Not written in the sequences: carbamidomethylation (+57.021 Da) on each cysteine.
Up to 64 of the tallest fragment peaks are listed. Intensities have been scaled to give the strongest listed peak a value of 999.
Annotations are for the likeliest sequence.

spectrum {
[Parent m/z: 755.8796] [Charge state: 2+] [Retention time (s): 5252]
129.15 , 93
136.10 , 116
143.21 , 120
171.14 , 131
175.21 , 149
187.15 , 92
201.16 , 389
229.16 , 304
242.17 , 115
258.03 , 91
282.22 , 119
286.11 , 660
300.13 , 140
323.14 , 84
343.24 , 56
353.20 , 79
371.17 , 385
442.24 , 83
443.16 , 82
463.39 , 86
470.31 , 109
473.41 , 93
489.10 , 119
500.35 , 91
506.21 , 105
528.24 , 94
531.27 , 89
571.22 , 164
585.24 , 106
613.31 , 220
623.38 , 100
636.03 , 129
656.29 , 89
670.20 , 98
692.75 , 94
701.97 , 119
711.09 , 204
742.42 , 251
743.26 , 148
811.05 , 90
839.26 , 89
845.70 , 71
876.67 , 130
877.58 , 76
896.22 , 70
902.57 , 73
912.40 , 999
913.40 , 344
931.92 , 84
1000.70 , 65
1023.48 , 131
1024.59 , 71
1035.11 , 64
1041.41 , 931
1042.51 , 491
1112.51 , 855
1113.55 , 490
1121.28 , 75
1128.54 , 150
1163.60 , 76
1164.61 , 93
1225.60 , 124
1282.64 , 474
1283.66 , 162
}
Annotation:
- 175.21: y1
- 613.31: y4
- 742.42: y5
- 912.40: y7
- 1041.41: y8
- 1112.51: y9
- 1225.60: y10
- 1282.64: y11
- 229.16: b2
- 286.11: b3
- 470.31: b5
- 656.29: b7
- 1023.48: y8-H2O
- 201.16: a2
- 258.03: a3
- 371.17: a4
- 442.24: a5
- 136.10: Y immonium
- 743.26: y5 M+1
- 913.40: y7 M+1
- 1024.59: y8-H2O M+1
- 1042.51: y8 M+1
- 1113.55: y9 M+1
- 1283.66: y11 M+1
Putative peptide: VEGLAEGLEYQFR
Conf.: secure, 99%
Modifications: none
Molecular formula: C68H103N17O22
Mass error: -1.1 ppm
Source protein: Titin isoform X1 (ttn.1, A0AC58GHJ4)
Species: Danio rerio

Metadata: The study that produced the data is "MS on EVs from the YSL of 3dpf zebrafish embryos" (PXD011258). Species of origin: Danio rerio. Sample conditions: material: extracellular vesicles. enzyme=trypsin. Instrument: LTQ Orbitrap, HCD. Fragments were measured at unit resolution, so match them within 0.5 m/z.